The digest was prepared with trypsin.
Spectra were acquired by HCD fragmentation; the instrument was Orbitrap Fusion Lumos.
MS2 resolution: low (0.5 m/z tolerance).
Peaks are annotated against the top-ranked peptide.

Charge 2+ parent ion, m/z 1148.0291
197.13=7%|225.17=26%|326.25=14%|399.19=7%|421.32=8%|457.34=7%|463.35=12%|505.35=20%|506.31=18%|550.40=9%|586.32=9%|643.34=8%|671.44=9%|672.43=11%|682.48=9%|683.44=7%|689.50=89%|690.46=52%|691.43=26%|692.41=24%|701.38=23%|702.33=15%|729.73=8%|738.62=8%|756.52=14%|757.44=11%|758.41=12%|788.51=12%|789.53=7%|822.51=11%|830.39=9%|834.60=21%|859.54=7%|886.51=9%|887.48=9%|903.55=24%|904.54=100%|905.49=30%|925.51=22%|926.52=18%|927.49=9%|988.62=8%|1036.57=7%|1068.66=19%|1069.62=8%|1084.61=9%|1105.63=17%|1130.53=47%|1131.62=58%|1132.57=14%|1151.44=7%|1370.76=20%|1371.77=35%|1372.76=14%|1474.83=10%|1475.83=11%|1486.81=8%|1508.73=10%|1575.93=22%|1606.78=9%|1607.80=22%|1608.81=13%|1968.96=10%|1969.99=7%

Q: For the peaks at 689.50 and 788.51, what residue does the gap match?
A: The gap is 99.01, which matches valine (V), residue mass 99.07.

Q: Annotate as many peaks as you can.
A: 197.13: a2, 225.17: b2, 421.32: b4, 463.35: y4, 550.40: b5, 671.44: y6-H2O, 672.43: y6-NH3, 689.50: y6, 690.46: y6 13C, 788.51: y7, 789.53: y7 13C, 859.54: y8, 925.51: b8, 988.62: y9, 1151.44: b10, 1370.76: y13, 1606.78: b15

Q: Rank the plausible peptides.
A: SHPVEMEDPEGVEAVPETNTK (prob. 0.99)

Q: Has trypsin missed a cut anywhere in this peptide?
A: The peptide contains none.

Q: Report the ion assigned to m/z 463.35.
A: The ion at m/z 463.35 is y4, corresponding to the last 4 residues (TNTK), charge 1+.

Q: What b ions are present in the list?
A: b2, b4, b5, b8, b10 and b15.

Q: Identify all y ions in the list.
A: y4, y6, y7, y8, y9 and y13.